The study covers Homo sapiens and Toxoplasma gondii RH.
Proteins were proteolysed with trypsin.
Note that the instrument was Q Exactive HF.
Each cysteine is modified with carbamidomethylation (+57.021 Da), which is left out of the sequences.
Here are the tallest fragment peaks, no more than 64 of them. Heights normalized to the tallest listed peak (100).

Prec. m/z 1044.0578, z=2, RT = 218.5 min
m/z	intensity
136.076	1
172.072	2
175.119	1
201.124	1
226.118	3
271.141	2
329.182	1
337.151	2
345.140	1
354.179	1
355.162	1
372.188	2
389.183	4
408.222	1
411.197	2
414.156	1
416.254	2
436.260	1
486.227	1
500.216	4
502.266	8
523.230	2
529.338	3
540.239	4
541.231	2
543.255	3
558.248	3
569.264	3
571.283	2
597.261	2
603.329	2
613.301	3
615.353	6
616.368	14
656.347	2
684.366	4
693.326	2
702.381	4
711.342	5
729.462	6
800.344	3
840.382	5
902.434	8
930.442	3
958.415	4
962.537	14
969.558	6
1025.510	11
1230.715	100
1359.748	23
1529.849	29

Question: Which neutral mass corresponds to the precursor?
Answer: Take the m/z, subtract 1.00728, multiply what remains by 2, and you get 2086.101 Da.

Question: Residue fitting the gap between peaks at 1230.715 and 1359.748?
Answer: That is a gap of 129.033, so it matches glutamate (E) (residue mass 129.043).

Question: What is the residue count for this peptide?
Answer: Peptide length = 20 residues.

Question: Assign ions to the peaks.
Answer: 416.254 y4 | 529.338 y5 +L | 616.368 y6 +S | 729.462 y7 +I | 1230.715 y11 | 1359.748 y12 +E | 1529.849 y14 +GL | 172.072 b2 +GN | 271.141 b3 +V | 372.188 b4 +T | 558.248 b6 +GE | 354.179 b4-H2O | 355.162 b4-NH3 | 411.197 b5-H2O | 540.239 b6-H2O | 541.231 b6-NH3 | 597.261 b7-H2O | 711.342 b8-NH3 | 840.382 b9-NH3 | 201.124 int. VT | 226.118 int. PQ | 345.140 int. TGEG | 389.183 int. PQY | 502.266 int. PQYL | 615.353 int. PQYLI | 702.381 int. PQYLIS | 136.076 Imm-Y

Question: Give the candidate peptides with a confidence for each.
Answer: GNVTGEGLEPQYLISLTAPK 99%

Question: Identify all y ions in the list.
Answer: y4, y5, y6, y7, y11, y12 and y14.

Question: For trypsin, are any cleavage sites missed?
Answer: No.

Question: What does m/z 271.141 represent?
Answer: m/z 271.141 is assigned as b3, that is, the first 3 residues (GNV), charge 1+.